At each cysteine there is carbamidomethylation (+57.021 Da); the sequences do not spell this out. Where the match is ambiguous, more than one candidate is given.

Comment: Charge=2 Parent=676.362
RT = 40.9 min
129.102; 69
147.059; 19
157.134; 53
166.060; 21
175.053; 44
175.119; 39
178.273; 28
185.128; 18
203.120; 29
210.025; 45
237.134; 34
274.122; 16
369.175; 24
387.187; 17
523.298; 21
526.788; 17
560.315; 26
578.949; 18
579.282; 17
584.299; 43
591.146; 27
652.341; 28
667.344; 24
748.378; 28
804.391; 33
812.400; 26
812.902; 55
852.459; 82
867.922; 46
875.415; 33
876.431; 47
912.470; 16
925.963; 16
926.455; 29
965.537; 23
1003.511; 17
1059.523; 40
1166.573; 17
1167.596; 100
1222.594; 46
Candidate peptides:
1. AIDSLSIEKGYR: 0.99
Chemical formula: C59H98N16O20
Monoisotopic mass: 1350.7143 Da
Intensity explained: 35%
Backbone bonds with an ion: 7 of 11
Protein: Sarcosine dehydrogenase, mitochondrial (Sardh, Q99LB7)
Order not shown by the fragments: A1-I2, S6-I7, K9-Y11
Matched peaks: 157.134 [a2+] | 175.119 [y1+] | 185.128 [b2+] | 369.175 [b4-H2O+] | 387.187 [b4+] | 523.298 [y4+] | 526.788 [y9++] | 584.299 [y10++] | 652.341 [y5+] | 852.459 [y7+] | 965.537 [y8+] | 1167.596 [y10+]

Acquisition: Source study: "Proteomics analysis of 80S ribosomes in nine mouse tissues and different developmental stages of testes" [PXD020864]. In terms of species, the sample is from Mus musculus. Sample conditions: material: liver; time: adult; extract: 80S ribosome (monosome) proteins. The protein sample was treated with trypsin for digestion. Instrument and fragmentation method: Orbitrap Fusion Lumos, HCD.